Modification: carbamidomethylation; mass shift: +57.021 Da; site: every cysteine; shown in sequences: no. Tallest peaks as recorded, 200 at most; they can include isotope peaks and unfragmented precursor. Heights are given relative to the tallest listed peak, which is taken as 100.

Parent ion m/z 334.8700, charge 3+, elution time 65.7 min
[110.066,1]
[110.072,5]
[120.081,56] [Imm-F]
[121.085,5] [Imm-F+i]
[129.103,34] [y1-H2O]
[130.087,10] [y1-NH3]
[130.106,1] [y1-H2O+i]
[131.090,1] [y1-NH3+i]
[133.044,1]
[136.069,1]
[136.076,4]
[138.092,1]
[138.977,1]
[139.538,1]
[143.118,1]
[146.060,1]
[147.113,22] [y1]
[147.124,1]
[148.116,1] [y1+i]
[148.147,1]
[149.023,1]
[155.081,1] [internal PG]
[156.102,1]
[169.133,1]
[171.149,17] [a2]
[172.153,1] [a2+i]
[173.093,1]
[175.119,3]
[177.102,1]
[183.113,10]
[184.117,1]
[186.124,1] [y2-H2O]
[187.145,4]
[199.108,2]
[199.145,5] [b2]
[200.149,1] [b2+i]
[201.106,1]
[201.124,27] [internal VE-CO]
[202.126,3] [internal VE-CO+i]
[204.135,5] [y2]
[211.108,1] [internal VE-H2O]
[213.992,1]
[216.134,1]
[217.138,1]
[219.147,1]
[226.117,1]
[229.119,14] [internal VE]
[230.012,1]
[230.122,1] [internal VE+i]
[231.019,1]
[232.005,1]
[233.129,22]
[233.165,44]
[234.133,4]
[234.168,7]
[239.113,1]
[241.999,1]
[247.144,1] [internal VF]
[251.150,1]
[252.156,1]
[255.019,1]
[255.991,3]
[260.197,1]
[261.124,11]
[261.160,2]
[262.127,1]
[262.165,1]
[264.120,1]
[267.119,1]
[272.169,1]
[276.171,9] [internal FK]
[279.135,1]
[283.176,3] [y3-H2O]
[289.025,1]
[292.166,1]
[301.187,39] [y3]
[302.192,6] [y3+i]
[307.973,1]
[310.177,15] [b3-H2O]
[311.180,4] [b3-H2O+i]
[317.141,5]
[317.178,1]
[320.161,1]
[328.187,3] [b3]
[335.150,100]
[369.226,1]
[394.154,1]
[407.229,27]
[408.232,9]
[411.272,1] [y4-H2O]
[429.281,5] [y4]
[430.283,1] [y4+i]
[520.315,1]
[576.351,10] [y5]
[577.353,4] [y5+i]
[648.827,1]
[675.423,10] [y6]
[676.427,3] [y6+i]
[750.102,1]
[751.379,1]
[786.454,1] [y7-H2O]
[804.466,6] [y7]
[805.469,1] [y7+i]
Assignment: VVEVFKPGK (99%)
Monoisotopic mass: 1001.5910 Da
Backbone bonds with an ion: 7 of 8
Source protein: S-adenosylmethionine decarboxylase proenzyme (AMD1, P17707)
Location: 271-279
Observed mass: 1001.588 Da
Order not fixed by the main ion series: none

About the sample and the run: Material from Homo sapiens was analysed. Conditions of this sample: strain: HEK293T; material: cells; method: Q Exactive, data-dependent MS/MS. Cleaved with trypsin. Fragmented by HCD.